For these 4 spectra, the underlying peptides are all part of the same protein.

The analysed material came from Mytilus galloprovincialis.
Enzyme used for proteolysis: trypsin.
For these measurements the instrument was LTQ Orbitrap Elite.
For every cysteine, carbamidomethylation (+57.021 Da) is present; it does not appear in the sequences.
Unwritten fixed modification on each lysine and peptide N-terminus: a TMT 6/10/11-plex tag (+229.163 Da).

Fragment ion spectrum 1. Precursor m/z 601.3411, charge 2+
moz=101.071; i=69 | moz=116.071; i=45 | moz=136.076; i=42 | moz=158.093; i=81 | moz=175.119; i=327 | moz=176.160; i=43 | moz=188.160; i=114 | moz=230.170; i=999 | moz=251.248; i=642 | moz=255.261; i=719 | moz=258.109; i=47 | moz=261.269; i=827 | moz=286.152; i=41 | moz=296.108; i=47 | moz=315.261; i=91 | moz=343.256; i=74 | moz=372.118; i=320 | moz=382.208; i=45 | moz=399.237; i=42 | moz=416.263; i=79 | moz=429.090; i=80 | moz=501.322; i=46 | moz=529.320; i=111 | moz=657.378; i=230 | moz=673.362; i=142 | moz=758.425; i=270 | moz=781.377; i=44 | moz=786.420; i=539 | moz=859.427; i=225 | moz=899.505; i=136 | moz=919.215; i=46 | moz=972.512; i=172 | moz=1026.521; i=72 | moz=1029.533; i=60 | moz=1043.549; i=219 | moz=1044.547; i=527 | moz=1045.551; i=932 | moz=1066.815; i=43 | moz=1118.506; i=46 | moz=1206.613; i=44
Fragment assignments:
m/z 175.119: y1
m/z 416.263: y3
m/z 673.362: y6
m/z 859.427: y8
m/z 343.256: b1
m/z 529.320: b3
m/z 657.378: b5
m/z 786.420: b6
m/z 899.505: b7
m/z 158.093: y1-NH3
m/z 286.152: y2-NH3
m/z 399.237: y3-NH3
m/z 315.261: a1
m/z 501.322: a3
m/z 758.425: a6
m/z 258.109: internal-GEA
m/z 101.071: imm Q
m/z 230.170: cleaved tag
Proposed sequence: LGEAGELQR [secure, 99%]

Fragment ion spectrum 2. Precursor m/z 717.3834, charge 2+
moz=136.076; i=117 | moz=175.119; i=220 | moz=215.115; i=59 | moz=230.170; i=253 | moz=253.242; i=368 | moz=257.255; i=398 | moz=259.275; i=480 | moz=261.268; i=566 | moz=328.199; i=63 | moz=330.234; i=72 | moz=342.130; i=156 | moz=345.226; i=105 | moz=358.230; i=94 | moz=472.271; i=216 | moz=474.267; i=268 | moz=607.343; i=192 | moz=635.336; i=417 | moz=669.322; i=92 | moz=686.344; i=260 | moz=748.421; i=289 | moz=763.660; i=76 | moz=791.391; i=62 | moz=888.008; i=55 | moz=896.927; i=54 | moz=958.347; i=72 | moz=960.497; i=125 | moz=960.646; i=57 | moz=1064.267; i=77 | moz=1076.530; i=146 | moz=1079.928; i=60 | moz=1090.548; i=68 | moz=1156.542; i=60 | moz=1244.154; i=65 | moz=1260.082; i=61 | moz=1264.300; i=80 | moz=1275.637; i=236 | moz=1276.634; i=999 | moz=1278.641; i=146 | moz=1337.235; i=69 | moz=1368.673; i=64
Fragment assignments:
m/z 175.119: y1
m/z 345.226: y3
m/z 474.267: y4
m/z 686.344: y6
m/z 1076.530: y9
m/z 358.230: b1
m/z 472.271: b2
m/z 635.336: b3
m/z 748.421: b4
m/z 960.497: b6
m/z 215.115: y2-NH3
m/z 328.199: y3-NH3
m/z 669.322: y6-NH3
m/z 330.234: a1
m/z 607.343: a3
m/z 342.130: internal-PDE
m/z 136.076: imm Y
m/z 230.170: cleaved tag
Proposed sequence: QNYIPDELGR [secure, 99%]

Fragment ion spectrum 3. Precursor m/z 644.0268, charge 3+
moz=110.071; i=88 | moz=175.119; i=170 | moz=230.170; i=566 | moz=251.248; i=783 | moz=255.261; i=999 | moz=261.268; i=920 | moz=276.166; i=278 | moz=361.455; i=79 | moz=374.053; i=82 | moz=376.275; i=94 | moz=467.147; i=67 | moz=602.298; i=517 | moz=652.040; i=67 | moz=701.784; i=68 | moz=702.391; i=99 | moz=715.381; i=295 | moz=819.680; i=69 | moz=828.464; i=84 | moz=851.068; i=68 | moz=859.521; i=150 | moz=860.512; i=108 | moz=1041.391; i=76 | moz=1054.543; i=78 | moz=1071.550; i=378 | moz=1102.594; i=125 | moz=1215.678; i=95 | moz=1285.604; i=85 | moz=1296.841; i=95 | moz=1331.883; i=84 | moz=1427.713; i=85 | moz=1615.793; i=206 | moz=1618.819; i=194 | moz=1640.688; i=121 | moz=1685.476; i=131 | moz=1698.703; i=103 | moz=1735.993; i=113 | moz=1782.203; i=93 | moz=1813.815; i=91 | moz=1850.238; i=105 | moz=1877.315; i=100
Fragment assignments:
m/z 175.119: y1
m/z 276.166: y2
m/z 859.521: y5
m/z 1102.594: y7
m/z 1215.678: y8
m/z 602.298: b4
m/z 715.381: b5
m/z 828.464: b6
m/z 1071.550: b8
m/z 230.170: cleaved tag
Proposed sequence: AGEDLLQDKPETR [secure, 99%]

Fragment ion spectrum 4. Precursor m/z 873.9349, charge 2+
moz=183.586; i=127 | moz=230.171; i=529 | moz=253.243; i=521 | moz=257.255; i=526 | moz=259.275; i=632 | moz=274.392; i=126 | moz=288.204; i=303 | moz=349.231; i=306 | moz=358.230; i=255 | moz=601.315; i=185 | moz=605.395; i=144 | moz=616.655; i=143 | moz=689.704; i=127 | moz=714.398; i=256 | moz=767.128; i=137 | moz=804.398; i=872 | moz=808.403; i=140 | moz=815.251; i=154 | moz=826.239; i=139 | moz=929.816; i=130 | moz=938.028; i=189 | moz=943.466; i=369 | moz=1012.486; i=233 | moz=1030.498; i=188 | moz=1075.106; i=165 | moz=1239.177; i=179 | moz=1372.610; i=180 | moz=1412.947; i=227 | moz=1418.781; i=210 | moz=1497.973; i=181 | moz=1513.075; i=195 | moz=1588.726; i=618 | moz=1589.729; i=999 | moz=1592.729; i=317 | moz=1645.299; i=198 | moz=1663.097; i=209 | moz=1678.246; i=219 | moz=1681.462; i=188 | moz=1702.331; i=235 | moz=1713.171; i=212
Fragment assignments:
m/z 288.204: y2
m/z 804.398: y6
m/z 358.230: b1
m/z 601.315: b3
m/z 714.398: b4
m/z 943.466: b6
m/z 1030.498: b7
m/z 1372.610: y11-NH3
m/z 1012.486: b7-H2O
m/z 230.171: cleaved tag
Proposed sequence: QNELNDSWNELR [secure, 99%]

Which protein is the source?
Spectrin beta chain (MGAL_10B079156, A0A8B6DFL6).